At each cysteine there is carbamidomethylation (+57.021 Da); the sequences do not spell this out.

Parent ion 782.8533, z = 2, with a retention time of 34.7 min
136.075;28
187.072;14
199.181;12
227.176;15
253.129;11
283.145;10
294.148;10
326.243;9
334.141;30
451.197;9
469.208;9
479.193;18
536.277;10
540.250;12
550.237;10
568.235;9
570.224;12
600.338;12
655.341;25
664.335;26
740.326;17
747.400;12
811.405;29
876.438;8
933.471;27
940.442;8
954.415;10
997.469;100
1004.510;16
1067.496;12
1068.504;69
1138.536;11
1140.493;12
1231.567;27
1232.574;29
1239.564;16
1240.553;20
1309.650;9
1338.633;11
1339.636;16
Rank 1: EGFYAGEFGAELM(ox)K
Confidence: 99%
Monoisotopic mass: 1563.6915 Da; Mass error: +0.3 ppm; Explained intensity: 66%; Bond coverage: 9 of 13; Source protein: Putative gamma-glutamyltransferase YwrD (ywrD, A0A0D8FZ09); Protein positions: 206-219; Protein's organism: Ferrimicrobium acidiphilum; Stretches of unproven order: E1-G2, G9-A10, E11-L12, M13-K14
Annotation:
* 136.08 = immonium Y
* 187.07 = b2+
* 294.15 = y2+
* 334.14 = b3+
* 479.19 = b4-H2O+
* 536.28 = y4+
* 540.25 = a5+
* 550.24 = b5-H2O+
* 568.24 = b5+
* 600.34 = y6-CH4SO+
* 664.34 = y6+
* 747.40 = y7-CH4SO+
* 811.41 = y7+
* 933.47 = y9-CH4SO+
* 940.44 = y8+
* 997.47 = y9+
* 1004.51 = y10-CH4SO+
* 1068.50 = y10+
* 1231.57 = y11+
* 1232.57 = y11+ isotope

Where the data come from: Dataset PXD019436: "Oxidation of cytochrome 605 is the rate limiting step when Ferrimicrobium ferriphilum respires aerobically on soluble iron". The sample material stems from Ferrimicrobium acidiphilum DSM 19497. Proteolysis: trypsin. Instrument and fragmentation method: Orbitrap Fusion, HCD.